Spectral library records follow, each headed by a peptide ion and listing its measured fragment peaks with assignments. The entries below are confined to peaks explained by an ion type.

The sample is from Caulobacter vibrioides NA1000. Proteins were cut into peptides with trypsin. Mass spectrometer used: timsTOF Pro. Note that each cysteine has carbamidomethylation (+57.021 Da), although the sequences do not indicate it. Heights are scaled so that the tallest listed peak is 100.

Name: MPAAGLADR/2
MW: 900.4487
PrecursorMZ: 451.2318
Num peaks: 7
293.157 5 y6-NH3++
344.155 4 y3-NH3+
385.706 7 y8++
531.289 43 y5+
602.332 43 y6+
673.365 100 y7+
770.423 55 y8+
Probability correct: 0.99